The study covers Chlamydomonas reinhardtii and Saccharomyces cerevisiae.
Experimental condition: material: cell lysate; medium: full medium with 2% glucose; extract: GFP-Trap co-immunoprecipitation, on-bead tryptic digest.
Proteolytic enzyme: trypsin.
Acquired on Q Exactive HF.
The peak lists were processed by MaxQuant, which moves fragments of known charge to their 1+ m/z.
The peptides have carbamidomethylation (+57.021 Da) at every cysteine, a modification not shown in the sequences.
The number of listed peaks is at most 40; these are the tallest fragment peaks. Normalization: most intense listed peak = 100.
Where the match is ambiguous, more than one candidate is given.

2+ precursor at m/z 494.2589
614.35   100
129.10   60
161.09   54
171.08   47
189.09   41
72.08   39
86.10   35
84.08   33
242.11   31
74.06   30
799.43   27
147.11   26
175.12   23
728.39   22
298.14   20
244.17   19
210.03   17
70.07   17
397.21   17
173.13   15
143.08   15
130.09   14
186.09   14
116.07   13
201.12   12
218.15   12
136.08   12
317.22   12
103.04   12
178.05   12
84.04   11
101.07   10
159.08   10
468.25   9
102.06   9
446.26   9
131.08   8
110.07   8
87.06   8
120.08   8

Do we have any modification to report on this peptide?
No reportable modification.

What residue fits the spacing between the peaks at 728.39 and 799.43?
Gap: 71.04 | Match: alanine (A) | Residue mass: 71.04

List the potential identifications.
TSANPAEVAK (confidence 0.99)

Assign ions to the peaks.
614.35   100 y6
129.10   60 y1-H2O
161.09   54 a2
171.08   47 b2-H2O
189.09   41 b2
72.08   39 V immonium
86.10   35 none
84.08   33 K-NH3 immonium
242.11   31 b3-H2O
74.06   30 a1
799.43   27 y8
147.11   26 y1
175.12   23 none
728.39   22 y7
298.14   20 internal PAE
244.17   19 none
210.03   17 none
70.07   17 P immonium
397.21   17 internal PAEV
173.13   15 none
143.08   15 none
130.09   14 y1-NH3
186.09   14 internal AN
116.07   13 none
201.12   12 y2-NH3
218.15   12 y2
136.08   12 none
317.22   12 y3
103.04   12 none
178.05   12 none
84.04   11 E-H2O immonium
101.07   10 none
159.08   10 internal SA
468.25   9 internal PAEVA
102.06   9 E immonium
446.26   9 y4
131.08   8 internal SA-CO
110.07   8 none
87.06   8 N immonium
120.08   8 none

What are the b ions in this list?
b2.

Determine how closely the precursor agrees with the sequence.
Theory gives m/z 494.2589; the error is then 0.0 ppm.